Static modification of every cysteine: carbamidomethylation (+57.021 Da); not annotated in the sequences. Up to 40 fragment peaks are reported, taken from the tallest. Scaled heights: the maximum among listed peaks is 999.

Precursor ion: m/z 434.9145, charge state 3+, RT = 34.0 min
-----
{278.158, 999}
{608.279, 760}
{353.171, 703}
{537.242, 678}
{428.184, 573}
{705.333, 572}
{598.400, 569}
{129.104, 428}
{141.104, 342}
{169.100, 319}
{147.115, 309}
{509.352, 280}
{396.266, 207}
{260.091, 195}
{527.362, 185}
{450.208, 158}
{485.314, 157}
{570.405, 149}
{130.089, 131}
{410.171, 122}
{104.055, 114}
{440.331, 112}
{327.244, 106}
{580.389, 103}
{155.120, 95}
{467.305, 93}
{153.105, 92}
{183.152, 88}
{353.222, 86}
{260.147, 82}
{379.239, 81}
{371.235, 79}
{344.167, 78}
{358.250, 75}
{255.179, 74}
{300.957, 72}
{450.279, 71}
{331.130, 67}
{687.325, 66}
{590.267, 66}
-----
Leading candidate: KVVISAPASGDMK - secure, 99%
Mass error: +15.6 ppm
Share of listed intensity explained: 88%
Fragment assignments:
-----
{278.158, 999} y2+
{608.279, 760} y6+
{353.171, 703} y7++
{537.242, 678} y5+
{428.184, 573} int. PASGD
{705.333, 572} y7+
{598.400, 569} b6+
{129.104, 428} y1-H2O+
{141.104, 342} int. AP-CO
{169.100, 319} int. AP
{147.115, 309} y1+
{509.352, 280} b5-H2O+
{396.266, 207} n/a
{260.091, 195} int. SGD
{527.362, 185} b5+
{450.208, 158} y4+
{485.314, 157} n/a
{570.405, 149} a6+
{130.089, 131} y1-NH3+
{410.171, 122} n/a
{104.055, 114} imm(M)
{440.331, 112} b4+
{327.244, 106} b3+
{580.389, 103} b6-H2O+
{155.120, 95} b3-H2O++
{467.305, 93} n/a
{153.105, 92} n/a
{183.152, 88} n/a
{353.222, 86} n/a
{260.147, 82} y2-H2O+
{379.239, 81} n/a
{371.235, 79} int. VISA
{344.167, 78} y7-H2O++
{358.250, 75} n/a
{255.179, 74} b5-H2O++
{300.957, 72} n/a
{450.279, 71} n/a
{331.130, 67} int. ASGD
{687.325, 66} y7-H2O+
{590.267, 66} y6-H2O+
-----

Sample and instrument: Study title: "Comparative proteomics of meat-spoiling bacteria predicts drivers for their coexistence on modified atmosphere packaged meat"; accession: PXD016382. The sample: material: bacterial cells; medium: meat simulation medium; time: exponential growth phase. The digestion used trypsin. Instrument and fragmentation method: Q Exactive HF-X, HCD.